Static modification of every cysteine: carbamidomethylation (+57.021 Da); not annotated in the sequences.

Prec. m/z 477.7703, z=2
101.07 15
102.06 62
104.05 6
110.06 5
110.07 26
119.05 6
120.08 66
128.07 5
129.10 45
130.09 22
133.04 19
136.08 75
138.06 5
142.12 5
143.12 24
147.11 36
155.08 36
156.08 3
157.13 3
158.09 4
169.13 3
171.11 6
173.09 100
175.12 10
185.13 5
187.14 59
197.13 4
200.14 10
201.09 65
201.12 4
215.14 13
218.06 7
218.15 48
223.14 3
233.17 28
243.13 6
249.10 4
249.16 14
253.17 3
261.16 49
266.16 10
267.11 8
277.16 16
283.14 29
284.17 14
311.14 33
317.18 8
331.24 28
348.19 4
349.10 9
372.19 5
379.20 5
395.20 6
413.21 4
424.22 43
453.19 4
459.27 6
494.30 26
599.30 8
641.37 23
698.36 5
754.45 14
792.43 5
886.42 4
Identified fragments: {"a_2": 173.09, "Y immonium": 136.08, "F immonium": 120.08, "b_2": 201.09, "E immonium": 102.06, "LF internal": 261.16, "y_2": 218.15, "y_1-18": 129.10, "LFY internal": 424.22, "y_1": 147.11, "FY internal": 311.14, "FY-28 internal": 283.14, "LF-28 internal": 233.17, "y_3": 331.24, "y_4": 494.30, "y_5": 641.37, "y_1-17": 130.09, "YL internal": 277.16, "YL-28 internal": 249.16, "y_6": 754.45, "EL-28 internal": 215.14, "y_2-18": 200.14, "EL internal": 243.13, "LA internal": 185.13, "YLA internal": 348.19, "y_2-17": 201.12, "LA-28 internal": 157.13}
Best candidate: AELFYLAK [very strong]
Elemental formula: C47H71N9O12 | Monoisotopic mass: 953.5222 Da | Explained intensity: 71% | Source protein: Probable tRNA sulfurtransferase (thiI, A0AA87TEW9) | Observed mass: 953.526 Da | Order not shown by the fragments: A1-E2

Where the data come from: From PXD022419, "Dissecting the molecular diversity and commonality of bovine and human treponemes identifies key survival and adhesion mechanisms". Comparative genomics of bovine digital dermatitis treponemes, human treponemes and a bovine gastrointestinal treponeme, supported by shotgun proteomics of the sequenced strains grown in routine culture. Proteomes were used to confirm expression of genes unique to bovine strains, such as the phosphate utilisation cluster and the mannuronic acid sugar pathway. Recorded for this sample: material: cell pellet. Enzyme: trypsin. Tandem mass spectra were obtained on Q Exactive.